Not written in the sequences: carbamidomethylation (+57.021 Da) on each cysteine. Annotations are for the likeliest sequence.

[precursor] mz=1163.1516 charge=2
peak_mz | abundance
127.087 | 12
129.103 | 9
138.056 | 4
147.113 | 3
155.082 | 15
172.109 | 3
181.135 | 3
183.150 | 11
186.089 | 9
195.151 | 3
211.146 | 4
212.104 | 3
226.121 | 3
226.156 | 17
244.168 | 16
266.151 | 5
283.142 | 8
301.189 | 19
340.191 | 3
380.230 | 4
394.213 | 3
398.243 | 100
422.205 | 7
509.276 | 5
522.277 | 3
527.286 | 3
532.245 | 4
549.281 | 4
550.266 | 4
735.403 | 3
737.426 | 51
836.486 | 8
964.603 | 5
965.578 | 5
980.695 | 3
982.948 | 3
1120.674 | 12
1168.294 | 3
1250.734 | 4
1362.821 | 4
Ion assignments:
127.087 int(GP-CO)
129.103 y_1-H2O
147.113 y_1
155.082 int(GP)
183.150 int(PL-CO)
186.089 b_2
211.146 int(PL)
212.104 int(GPG)
226.121 int(PGA)
226.156 y_2-H2O
244.168 y_2
283.142 int(GPGA)
301.189 y_3
340.191 int(PLE)
380.230 y_4-H2O
398.243 y_4
422.205 b_5-NH3
509.276 y_5-H2O
527.286 y_5
549.281 b_7-H2O
550.266 b_7-NH3
737.426 y_7
836.486 y_8
1120.674 y_11
1362.821 y_13
First choice: GQVGPGAGPLELEGVKVPLEPGPK (probable)
Mods: none; Molecular formula: C105H173N27O32; Theoretical neutral mass: 2324.2740 Da; Precursor mass error: +6.3 ppm; Share of listed intensity explained: 87%; Protein's organism: Homo sapiens; Neutral mass: 2324.289 Da

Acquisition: Sampled organism(s): Homo sapiens. Protein digestion was performed with trypsin. How were the ions fragmented? By HCD.